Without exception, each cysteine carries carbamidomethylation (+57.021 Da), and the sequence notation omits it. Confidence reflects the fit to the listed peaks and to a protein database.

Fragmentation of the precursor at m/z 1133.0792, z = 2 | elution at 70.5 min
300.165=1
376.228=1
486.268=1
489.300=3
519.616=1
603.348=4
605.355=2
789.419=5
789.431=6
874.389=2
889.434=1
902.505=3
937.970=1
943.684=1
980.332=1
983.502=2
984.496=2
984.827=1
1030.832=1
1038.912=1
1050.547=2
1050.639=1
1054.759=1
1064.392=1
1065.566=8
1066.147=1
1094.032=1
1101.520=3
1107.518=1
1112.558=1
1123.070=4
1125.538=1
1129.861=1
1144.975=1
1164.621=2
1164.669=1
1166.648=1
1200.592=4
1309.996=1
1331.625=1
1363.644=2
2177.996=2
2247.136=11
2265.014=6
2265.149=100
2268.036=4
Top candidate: WIVSGSEDNLVYIWNLQTK (0.99)
Modified residues: none; Theoretical neutral mass: 2264.1477 Da; Cleavages seen: 9 of 18; Precursor neutral mass: 2264.144 Da; Order not fixed by the main ion series: W1-I2, V3-S4, G5-D8, N9-L10, L16-K19
Fragment annotation: 2265.149 = precursor | 1065.566 = y8 | 789.431 = y6 | 1200.592 = b11 | 603.348 = y5 | 902.505 = y7 | 1101.520 = b10 | 489.300 = y4 | 1363.644 = b12 | 1164.621 = y9 | 874.389 = b8 | 983.502 = y17^2 | 300.165 = b2 | 486.268 = b4

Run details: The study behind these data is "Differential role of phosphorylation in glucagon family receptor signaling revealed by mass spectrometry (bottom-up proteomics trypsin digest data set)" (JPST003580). Material from Homo sapiens was analysed. The study asks which C-terminal tail residues of glucagon-family class B1 GPCRs (GCGR, GIPR, GLP-1R) become phosphorylated after agonist stimulation. In this bottom-up dataset, HEK293-derived cells transiently expressing FLAG-tagged GCGR or GIPR were stimulated for 10 min with 1 µM native peptide agonist or DMSO vehicle. In a further GCGR experiment, cells were treated with a biotinylated agonist or antagonist and the receptor was enriched on streptavidin. Receptors were immunoprecipitated or enriched and digested with trypsin for phosphopeptide quantification. Sample details: strain: FreeStyle 293-F; material: cells; treatment: biotinylated GCGR agonist; dose: 1 µM; time: 10 min. The digest was prepared with trypsin.